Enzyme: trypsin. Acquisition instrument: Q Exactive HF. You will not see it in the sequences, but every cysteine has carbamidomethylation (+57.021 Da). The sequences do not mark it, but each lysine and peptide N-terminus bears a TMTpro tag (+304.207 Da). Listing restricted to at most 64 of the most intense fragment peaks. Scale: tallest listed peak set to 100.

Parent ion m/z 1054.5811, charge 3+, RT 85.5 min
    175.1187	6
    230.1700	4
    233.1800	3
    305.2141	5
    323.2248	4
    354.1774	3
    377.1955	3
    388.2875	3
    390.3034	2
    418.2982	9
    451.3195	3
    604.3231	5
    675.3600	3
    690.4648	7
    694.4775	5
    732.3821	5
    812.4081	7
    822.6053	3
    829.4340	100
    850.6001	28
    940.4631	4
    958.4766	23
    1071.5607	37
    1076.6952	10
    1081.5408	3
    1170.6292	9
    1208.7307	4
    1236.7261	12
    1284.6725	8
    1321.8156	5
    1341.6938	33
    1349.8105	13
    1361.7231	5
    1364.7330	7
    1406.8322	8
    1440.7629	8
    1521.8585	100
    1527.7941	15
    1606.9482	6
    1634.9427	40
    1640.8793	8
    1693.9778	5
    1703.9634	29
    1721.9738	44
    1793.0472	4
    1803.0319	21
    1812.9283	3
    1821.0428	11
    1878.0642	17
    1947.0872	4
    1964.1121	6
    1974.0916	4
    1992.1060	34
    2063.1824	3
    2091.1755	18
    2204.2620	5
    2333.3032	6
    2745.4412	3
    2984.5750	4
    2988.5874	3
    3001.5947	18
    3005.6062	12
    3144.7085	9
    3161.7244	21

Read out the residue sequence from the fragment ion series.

The precursor's neutral mass is 3160.721 Da, given m/z 1054.5811 and charge 3+.

y series from the C-terminal end, starting value H2O + H+ (19.018):
y1 175.1187: +156.1009 = R
y3 377.1955: +202.0768 = a gap that may be A + M, or D + S, or T + T (this step gives no order)
y(n) 604.3231: +227.1276 = a gap that may be A + R, or L/I + N, or Q + V (this step gives no order)
y(n) 675.3600: +71.0369 = A
y(n) 732.3821: +57.0221 = G
y(n) 829.4340: +97.0519 = P
y(n) 958.4766: +129.0426 = E
y(n) 1071.5607: +113.0841 = L/I
y(n) 1170.6292: +99.0685 = V
y(n) 1284.6725: +114.0433 = N
y(n) 1341.6938: +57.0213 = G
y(n) 1440.7629: +99.0691 = V
y(n) 1527.7941: +87.0312 = S
y(n) 1640.8793: +113.0852 = L/I
y(n) 1812.9283: +172.0490 = a gap that may be D + G (this step gives no order)
Delta mass, final y ion to intact peptide (MH+): 1348.80 = a stretch that the mass alone does not identify

b ions in order from the N-terminus, measured from a proton (1.007):
b1 418.2982: +417.2909 = L/I with the terminal +304.21
b2 850.6001: +432.3019 = K(+304.21)
b4 1076.6952: +226.0951 = a gap that may be E + P (this step gives no order)
b5 1236.7261: +160.0309 = C(+57.02)
b6 1349.8105: +113.0844 = L/I
b7 1406.8322: +57.0217 = G
b8 1521.8585: +115.0263 = D
b9 1634.9427: +113.0842 = L/I
b10 1721.9738: +87.0311 = S
b11 1821.0428: +99.0690 = V
b12 1878.0642: +57.0214 = G
b13 1992.1060: +114.0418 = N
b14 2091.1755: +99.0695 = V
b15 2204.2620: +113.0865 = L/I
b16 2333.3032: +129.0412 = E

Together the steps give LK(226.0951 Da)CLGDLSVGNVLEPGA(227.1276 Da)(202.0768 Da)R, with each open stretch written as its mass. L is written for L/I.

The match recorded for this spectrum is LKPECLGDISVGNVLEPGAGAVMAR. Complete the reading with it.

226.0951: PE, 226.095 by calculation
227.1276: GAV, 227.127 by calculation
202.0768: MA, 202.078 by calculation
Its calculated mass is 3160.723 Da, and the precursor gives 3160.721.

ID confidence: high
Fragment matches:
- y9, 829.43
- b8, 1521.86
- b10, 1721.97
- b9, 1634.94
- y11, 1071.56
- b13, 1992.11
- y14, 1341.69
- b10-H2O, 1703.96
- b2, 850.60
- y10, 958.48
- precursor, 3161.72
- b11-H2O, 1803.03
- b14, 2091.18
- b12, 1878.06
- y16, 1527.79
- b6, 1349.81
- b5, 1236.73
- b11, 1821.04
- b4, 1076.70
- b1, 418.30
- y12, 1170.63
- y13, 1284.67
- y15, 1440.76
- y17, 1640.88
- b7, 1406.83
- y9-NH3, 812.41
- y1, 175.12
- a13, 1964.11
- a9, 1606.95
- b16, 2333.30
- a6, 1321.82
- y6, 604.32
- intact tag, 305.21
- y8, 732.38
- b15, 2204.26
- a10, 1693.98
- a11, 1793.05
- a5, 1208.73
- y10-H2O, 940.46
- b13-H2O, 1974.09
- y19, 1812.93
- a14, 2063.18
- a2, 822.61
- y7, 675.36
- int(PGAGA), 354.18
- y3, 377.20
- a1, 390.30